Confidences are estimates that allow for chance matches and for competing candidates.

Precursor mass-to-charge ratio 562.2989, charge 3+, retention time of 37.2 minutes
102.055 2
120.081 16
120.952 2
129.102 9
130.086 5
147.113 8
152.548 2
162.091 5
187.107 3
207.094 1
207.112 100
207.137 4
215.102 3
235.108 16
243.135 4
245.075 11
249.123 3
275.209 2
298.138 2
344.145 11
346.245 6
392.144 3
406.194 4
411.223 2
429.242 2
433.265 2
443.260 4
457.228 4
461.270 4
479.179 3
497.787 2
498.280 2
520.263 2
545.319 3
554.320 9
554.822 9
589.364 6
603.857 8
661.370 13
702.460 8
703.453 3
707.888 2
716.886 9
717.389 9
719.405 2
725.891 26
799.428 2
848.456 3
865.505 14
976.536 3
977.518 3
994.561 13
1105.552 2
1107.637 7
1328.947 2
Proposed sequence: SFEDVLEYLKDAKK
Match probability: 0.99
Runners-up: none found
PTMs: none; Chemical formula: C77H121N17O25; Calculated mass: 1683.8720 Da; Cleavages seen: 13 of 13; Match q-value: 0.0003; Protein match: 5,10-methylenetetrahydrofolate reductase (CPZ25_011930, A0A4P9C970); Protein's organism: Eubacterium maltosivorans; Observed mass: 1683.875 Da; Residues the ladder does not order: none
Annotation: 102.055 imm. E | 120.081 imm. F | 129.102 y1-H2O | 130.086 y1-NH3 | 147.113 y1 | 187.107 internal DV-CO | 207.112 a2 | 215.102 internal DV | 235.108 b2 | 243.135 internal LE | 245.075 internal ED | 275.209 y2 | 344.145 internal EDV | 346.245 y3 | 392.144 internal FED | 433.265 y7++ | 443.260 y4-H2O | 457.228 internal EDVL | 461.270 y4 | 479.179 b4 | 497.787 y8++ | 545.319 y9-H2O++ | 554.320 y9++ | 554.822 y9++ isotope | 589.364 y5 | 603.857 y10++ | 661.370 y11++ | 702.460 y6 | 716.886 y12-H2O++ | 717.389 y12-NH3++ | 725.891 y12++ | 799.428 y13++ | 865.505 y7 | 976.536 y8-H2O | 977.518 y8-NH3 | 994.561 y8 | 1107.637 y9

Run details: The biological material was derived from Eubacterium maltosivorans. Sample conditions: material: cells; medium: basal medium with 2.5 g/L peptone and 2.5 g/L yeast extract; treatment: carnitine; dose: 20 mM; time: late exponential phase. enzyme=trypsin. Spectra were recorded on Orbitrap Exploris 480 using HCD fragmentation.